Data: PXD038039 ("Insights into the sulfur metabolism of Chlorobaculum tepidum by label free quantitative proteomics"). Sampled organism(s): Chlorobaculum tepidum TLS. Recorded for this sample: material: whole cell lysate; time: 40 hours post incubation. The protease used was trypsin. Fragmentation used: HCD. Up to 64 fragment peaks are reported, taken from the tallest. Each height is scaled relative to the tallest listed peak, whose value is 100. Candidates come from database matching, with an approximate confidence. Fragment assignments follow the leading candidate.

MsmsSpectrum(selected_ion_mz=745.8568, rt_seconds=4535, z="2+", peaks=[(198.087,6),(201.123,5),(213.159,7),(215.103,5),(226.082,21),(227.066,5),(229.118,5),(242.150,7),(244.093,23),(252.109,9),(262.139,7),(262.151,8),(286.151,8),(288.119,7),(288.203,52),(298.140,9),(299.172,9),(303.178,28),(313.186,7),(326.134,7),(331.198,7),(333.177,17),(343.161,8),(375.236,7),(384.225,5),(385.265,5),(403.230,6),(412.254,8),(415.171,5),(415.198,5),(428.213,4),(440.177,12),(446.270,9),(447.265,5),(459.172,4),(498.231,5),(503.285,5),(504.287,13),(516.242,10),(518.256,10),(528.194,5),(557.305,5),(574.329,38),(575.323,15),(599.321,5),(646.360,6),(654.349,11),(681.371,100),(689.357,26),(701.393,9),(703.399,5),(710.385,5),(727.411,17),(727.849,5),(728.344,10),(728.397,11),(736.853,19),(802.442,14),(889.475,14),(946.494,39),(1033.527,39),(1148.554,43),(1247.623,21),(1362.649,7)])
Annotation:
ion	m/z
y2	262.151
y3	375.236
y4	446.270
y5	574.329
y6	689.357
y7	802.442
y8	889.475
y9	946.494
y10	1033.527
y11	1148.554
y12	1247.623
y13	1362.649
b2	244.093
b3	343.161
y5-NH3	557.305
b2-H2O	226.082
b2-NH3	227.066
b3-NH3	326.134
b4-H2O	440.177
b5-NH3	528.194
prec-H2O++	736.853
internal SI	201.123
internal DV	215.103
internal ID	229.118
internal QAI	313.186
internal IDQA	428.213
Matches:
* QDVDSGSIDQAISR, very high
Mods: none | Calculated monoisotopic mass: 1489.7009 Da | Backbone bonds with an ion: 12 of 13 | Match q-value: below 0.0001 | Protein: MotA/TolQ/ExbB proton channel family protein (CT1586, Q8KC40) | Position in protein: 83-96 | Protein's organism: Chlorobaculum tepidum | Measured neutral mass: 1489.699 Da